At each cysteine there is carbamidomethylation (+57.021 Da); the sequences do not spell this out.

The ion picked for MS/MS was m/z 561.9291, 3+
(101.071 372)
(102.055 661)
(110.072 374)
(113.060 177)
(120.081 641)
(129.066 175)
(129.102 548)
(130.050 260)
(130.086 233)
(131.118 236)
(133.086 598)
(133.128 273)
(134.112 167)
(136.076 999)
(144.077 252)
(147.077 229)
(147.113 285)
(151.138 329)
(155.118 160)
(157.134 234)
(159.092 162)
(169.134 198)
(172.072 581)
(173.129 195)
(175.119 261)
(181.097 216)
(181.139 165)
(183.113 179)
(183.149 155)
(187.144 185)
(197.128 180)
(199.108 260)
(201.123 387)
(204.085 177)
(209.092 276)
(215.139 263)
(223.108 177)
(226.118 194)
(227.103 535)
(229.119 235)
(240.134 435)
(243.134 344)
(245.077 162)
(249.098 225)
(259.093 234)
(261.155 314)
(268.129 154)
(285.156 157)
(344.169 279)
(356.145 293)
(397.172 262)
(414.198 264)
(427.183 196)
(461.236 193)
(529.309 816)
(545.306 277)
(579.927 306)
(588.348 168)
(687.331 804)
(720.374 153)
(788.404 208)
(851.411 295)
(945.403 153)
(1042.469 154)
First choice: [Carbamyl]-QLEVEPEEPEAENK
Assignment confidence: 0.99
Mods: carbamylation on the N-terminus | Molecular formula: C70H110N18O30 | Bond coverage: 8 of 13 | From protein: Lon protease homolog, mitochondrial (LONP1, P36776) | Order not shown by the fragments: V4-E5, P6-E8, P9-E10, A11-E12
Peaks accounted for: 687.331 -> y6 | 102.055 -> imm(E) | 172.072 -> b1 | 129.102 -> y1-H2O | 101.071 -> imm(Q) | 261.155 -> y2 | 356.145 -> internal EPE | 147.113 -> y1 | 344.169 -> y6++ | 414.198 -> b3 | 397.172 -> b3-NH3 | 144.077 -> a1 | 130.086 -> y1-NH3 | 427.183 -> internal EPEA | 461.236 -> y4 | 285.156 -> b2 | 268.129 -> b2-NH3 | 1042.469 -> y9

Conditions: The biological source of the sample is Homo sapiens. Protein digestion was performed with trypsin. Peptides were fragmented with HCD.